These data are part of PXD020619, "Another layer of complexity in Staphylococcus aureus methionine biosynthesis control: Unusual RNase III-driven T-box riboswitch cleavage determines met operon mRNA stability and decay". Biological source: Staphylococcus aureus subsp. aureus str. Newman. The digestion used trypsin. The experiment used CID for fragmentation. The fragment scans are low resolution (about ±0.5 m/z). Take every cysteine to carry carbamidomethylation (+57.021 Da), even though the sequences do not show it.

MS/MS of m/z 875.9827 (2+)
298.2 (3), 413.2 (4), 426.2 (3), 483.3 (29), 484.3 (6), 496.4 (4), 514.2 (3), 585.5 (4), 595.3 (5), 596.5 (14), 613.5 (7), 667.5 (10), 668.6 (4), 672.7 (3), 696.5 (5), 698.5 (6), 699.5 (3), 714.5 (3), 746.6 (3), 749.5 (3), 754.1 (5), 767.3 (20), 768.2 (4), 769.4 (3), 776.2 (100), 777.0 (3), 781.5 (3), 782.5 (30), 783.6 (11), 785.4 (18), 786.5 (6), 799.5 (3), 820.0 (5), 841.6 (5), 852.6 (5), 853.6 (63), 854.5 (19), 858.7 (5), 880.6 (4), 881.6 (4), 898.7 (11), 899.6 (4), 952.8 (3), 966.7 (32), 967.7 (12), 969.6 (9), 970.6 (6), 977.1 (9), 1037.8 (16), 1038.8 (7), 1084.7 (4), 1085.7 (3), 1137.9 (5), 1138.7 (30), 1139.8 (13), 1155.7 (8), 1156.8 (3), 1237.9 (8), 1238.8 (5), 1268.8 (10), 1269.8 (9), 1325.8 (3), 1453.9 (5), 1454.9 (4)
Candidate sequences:
1. LSPSEVTAIADALGQLR[+10.0083], probability 0.99
PTMs: a heavy SILAC label on R17
Calculated mass: 1749.9500 Da
Precursor mass error: +0.5 ppm
Intensity explained: 82%
Cleavages seen: 11 of 16
Order not fixed by the main ion series: L1-S2, P3-E5, Q15-R17
Peaks accounted for:
483.3	y4+
596.5	y5+
667.5	y6+
782.5	y7+
853.6	y8+
966.7	y9+
1037.8	y10+
1138.7	y11+
1237.9	y12+
776.2	y15++
613.5	b6+
714.5	b7+
785.4	b8+
898.7	b9+
969.6	b10+
1084.7	b11+
1155.7	b12+
1268.8	b13+
1325.8	b14+
496.4	b5-H2O+
595.3	b6-H2O+
696.5	b7-H2O+
880.6	b9-H2O+
585.5	a6+
484.3	y4+ isotope
668.6	y6+ isotope
783.6	y7+ isotope
786.5	b8+ isotope
854.5	y8+ isotope
899.6	b9+ isotope
967.7	y9+ isotope
970.6	b10+ isotope
1038.8	y10+ isotope
1085.7	b11+ isotope
1139.8	y11+ isotope
1156.8	b12+ isotope
1238.8	y12+ isotope
1269.8	b13+ isotope